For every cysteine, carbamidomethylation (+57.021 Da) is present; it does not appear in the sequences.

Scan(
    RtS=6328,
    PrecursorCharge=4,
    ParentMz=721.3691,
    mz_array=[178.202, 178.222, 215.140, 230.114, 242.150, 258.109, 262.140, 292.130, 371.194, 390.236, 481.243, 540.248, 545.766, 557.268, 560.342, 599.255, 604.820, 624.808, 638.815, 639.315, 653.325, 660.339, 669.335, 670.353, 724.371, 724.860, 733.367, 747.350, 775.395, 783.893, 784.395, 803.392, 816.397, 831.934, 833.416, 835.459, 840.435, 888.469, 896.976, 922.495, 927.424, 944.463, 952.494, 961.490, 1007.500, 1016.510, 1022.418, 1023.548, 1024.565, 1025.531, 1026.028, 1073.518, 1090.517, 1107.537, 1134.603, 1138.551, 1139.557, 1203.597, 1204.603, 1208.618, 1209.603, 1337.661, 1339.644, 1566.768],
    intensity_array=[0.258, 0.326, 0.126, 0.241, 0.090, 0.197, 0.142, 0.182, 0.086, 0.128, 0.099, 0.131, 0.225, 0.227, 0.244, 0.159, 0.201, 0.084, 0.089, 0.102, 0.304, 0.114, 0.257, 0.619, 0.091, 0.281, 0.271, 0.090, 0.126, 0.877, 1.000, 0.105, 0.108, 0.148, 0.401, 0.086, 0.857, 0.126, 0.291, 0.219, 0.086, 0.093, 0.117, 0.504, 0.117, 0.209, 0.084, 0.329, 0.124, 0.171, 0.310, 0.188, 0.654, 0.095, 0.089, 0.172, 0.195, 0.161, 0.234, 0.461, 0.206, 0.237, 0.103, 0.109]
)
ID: DKAQNLYQELLTQEGQTSFQGLKDK
Confidence: near certain
Alternative assignments: none found
PTMs: none
Formula: C125H200N34O44
Matched peaks: 784.395 (y14++ 13C), 783.893 (y14++), 840.435 (y15++), 1090.517 (b9), 670.353 (b6), 961.490 (b8), 1208.618 (y11), 833.416 (b7), 1023.548 (y9), 1026.028 (y18++ 13C), 653.325 (b6-NH3), 896.976 (y16++), 724.860 (y13-NH3++), 733.367 (y13++), 669.335 (y12++), 560.342 (y5), 230.114 (int TQ), 1337.661 (y12), 1204.603 (b10 13C), 557.268 (b5), 545.766 (b9++), 922.495 (y8), 1016.510 (y18-H2O++), 604.820 (y11++), 258.109 (int QE), 292.130 (int YQ), 1025.531 (y18++), 1203.597 (b10), 831.934 (y15-NH3++), 262.140 (y2), 540.248 (b5-NH3), 390.236 (y3), 215.140 (int LT), 888.469 (y16-NH3++), 952.494 (y17-H2O++), 660.339 (y12-H2O++), 1566.768 (y14), 816.397 (b7-NH3), 481.243 (b8++), 944.463 (b8-NH3), 724.371 (y13-H2O++), 835.459 (y7), 371.194 (int QEL)

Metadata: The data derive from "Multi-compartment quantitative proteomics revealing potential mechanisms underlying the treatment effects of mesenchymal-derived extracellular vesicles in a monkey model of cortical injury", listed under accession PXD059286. Sample from Macaca mulatta. The protein sample was treated with trypsin for digestion. Mass spectrometer: Orbitrap Fusion Lumos. Fragmentation method: HCD.